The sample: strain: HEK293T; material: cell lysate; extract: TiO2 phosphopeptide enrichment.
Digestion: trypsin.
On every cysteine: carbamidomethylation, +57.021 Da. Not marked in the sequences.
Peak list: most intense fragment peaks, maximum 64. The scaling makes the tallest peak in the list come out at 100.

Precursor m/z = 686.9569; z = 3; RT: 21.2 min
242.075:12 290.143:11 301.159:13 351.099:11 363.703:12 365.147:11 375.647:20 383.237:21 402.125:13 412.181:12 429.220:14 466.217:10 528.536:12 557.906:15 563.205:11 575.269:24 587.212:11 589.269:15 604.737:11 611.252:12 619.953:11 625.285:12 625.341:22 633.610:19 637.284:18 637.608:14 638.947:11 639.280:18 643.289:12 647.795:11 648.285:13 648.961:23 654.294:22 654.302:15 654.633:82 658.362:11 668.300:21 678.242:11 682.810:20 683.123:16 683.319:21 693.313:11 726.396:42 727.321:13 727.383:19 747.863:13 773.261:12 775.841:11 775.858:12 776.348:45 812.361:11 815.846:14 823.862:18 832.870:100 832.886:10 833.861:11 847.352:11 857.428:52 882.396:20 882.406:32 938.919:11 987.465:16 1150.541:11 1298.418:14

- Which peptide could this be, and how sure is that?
  S[Phospho]QVNGEAGSYEMTNQHVK
Confidence: 99%

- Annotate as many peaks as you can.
    363.703 y6(2+)
  383.237 y3
  429.220 y7(2+)
  575.269 y9(2+)
  625.341 y5
  654.302 precursor-H3PO4(3+)
  668.300 b7-H3PO4
  682.810 y12(2+)
  726.396 y6
  775.841 y14(2+)
  812.361 b9-H3PO4
  823.862 y15-H2O(2+)
  832.870 y15(2+)
  857.428 y7
  882.406 y16(2+)

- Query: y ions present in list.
  y3, y5, y6, y7, y9, y12, y14, y15 and y16.

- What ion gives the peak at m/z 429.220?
  Ion y7(2+) is the peak at m/z 429.220: the last 7 residues (MTNQHVK), charge 2+.

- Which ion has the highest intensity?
  m/z 832.870: y15(2+), the last 15 residues (NGEAGSYEMTNQHVK), charge 2+.